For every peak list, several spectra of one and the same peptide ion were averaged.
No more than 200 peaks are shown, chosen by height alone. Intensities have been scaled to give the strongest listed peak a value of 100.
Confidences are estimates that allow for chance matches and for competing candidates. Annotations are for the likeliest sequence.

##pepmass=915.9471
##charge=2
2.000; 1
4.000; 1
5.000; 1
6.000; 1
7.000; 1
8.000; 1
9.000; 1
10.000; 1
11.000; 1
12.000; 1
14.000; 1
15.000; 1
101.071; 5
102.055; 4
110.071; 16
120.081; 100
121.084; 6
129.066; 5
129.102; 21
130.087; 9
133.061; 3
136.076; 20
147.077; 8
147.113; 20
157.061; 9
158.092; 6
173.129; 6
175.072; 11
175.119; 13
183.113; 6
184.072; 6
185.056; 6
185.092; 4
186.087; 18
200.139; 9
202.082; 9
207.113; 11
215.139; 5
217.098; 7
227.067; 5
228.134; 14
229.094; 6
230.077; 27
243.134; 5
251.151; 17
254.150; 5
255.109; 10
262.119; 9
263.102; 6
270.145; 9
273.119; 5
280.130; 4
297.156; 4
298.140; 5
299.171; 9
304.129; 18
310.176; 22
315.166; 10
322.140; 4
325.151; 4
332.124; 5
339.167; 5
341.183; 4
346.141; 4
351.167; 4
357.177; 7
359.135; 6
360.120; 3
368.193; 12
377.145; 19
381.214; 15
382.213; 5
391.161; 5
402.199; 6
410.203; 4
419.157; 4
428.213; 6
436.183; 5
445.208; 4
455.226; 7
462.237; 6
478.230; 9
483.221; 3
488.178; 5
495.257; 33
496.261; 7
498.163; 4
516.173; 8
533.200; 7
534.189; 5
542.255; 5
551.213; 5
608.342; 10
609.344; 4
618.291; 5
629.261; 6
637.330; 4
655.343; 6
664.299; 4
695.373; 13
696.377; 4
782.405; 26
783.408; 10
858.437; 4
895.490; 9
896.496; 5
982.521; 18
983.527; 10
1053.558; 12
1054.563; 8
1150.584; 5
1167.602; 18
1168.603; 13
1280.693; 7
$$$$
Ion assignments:
| m/z | ion |
|---|---|
| 147.113 | y1 +K |
| 310.176 | y2 +Y |
| 381.214 | y3 +A |
| 495.257 | y4 +N |
| 608.342 | y5 +I |
| 695.373 | y6 +S |
| 782.405 | y7 +S |
| 895.490 | y8 +I |
| 982.521 | y9 +S |
| 1053.558 | y10 +A |
| 1167.602 | y11 +N |
| 1280.693 | y12 +I |
| 175.072 | b2 +SS |
| 322.140 | b3 +F |
| 436.183 | b4 +N |
| 551.213 | b5 +N(deam) |
| 664.299 | b6 +I |
| 129.102 | y1-H2O |
| 130.087 | y1-NH3 |
| 478.230 | y4-NH3 |
| 1150.584 | y11-NH3 |
| 157.061 | b2-H2O |
| 304.129 | b3-H2O |
| 419.157 | b4-NH3 |
| 533.200 | b5-H2O |
| 534.189 | b5-NH3 |
| 147.077 | a2 |
| 158.092 | int NA-CO |
| 186.087 | int NA |
| 200.139 | int IN-CO |
| 202.082 | int NN(deam)-CO |
| 228.134 | int IN |
| 230.077 | int NN(deam) |
| 255.109 | int NAS-H2O |
| 262.119 | int FN |
| 273.119 | int NAS |
| 297.156 | int SIN-H2O |
| 299.171 | int INA |
| 315.166 | int SIN |
| 377.145 | int FNN(deam) |
| 402.199 | int SSIN |
| 462.237 | int INAY |
| 120.081 | Imm-F |
| 136.076 | Imm-Y |
| 121.084 | Imm-F M+1 |
| 382.213 | y3 M+1 |
| 496.261 | y4 M+1 |
| 609.344 | y5 M+1 |
| 696.377 | y6 M+1 |
| 783.408 | y7 M+1 |
| 896.496 | y8 M+1 |
| 983.527 | y9 M+1 |
| 1054.563 | y10 M+1 |
| 1168.603 | y11 M+1 |
Match: SSFNN(deam)INASISSINAYK
Confidence: 85%
Competing matches: SSFN(deam)NINASISSINAYK, 15%
Molecular formula: C79H123N21O29; Monoisotopic mass: 1829.8796 Da; Share of listed intensity explained: 70%; Cleavages seen: 15 of 16; Taxon: Escherichia coli; Residues whose order the peaks leave open: none

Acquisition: Organism: Escherichia coli. MS2 fragmentation method: HCD.